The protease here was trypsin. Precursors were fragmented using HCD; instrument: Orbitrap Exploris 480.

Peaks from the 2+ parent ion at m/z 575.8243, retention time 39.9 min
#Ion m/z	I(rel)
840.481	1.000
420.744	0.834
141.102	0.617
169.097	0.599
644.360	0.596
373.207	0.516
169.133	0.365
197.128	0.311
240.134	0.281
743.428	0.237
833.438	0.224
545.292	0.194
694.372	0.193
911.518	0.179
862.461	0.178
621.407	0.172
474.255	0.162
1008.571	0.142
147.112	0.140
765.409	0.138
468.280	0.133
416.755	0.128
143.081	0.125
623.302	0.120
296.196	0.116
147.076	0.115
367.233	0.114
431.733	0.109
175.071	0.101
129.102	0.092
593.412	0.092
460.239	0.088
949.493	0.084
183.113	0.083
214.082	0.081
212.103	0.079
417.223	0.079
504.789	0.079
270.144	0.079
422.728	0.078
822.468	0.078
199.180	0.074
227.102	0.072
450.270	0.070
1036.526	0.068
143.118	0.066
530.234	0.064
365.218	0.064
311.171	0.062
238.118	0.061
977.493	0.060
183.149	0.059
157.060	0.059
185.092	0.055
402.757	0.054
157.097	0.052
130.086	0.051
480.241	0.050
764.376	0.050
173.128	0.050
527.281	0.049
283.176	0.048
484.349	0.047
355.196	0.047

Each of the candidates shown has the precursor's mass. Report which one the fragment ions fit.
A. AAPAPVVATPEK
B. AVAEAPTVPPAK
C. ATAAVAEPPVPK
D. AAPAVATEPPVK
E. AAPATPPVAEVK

AAPAPVVATPEK, choice A. Matches (b and y ions) = 14 for A, 1 for B, 1 for C, 9 for D and 9 for E.

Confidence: 0.99
Peak identities: y1 = 147.112 | y3 = 373.207 | y4 = 474.255 | y5 = 545.292 | y6 = 644.360 | y7 = 743.428 | y8 = 840.481 | y8^2 = 420.744 | y9 = 911.518 | y10 = 1008.571 | y10^2 = 504.789 | b2 = 143.081 | b3 = 240.134 | b4 = 311.171 | y1-18 = 129.102 | y1-17 = 130.086 | y3-18 = 355.196 | y5-18 = 527.281 | y8-18 = 822.468 | a4 = 283.176 | internal AP-28 = 141.102 | internal AP = 169.097 | internal PV-28 = 169.133 | internal PV = 197.128 | internal PE = 227.102 | internal ATP = 270.144 | internal PVV = 296.196 | internal PAPV = 365.218 | internal APVV = 367.233 | internal PVVAT = 468.280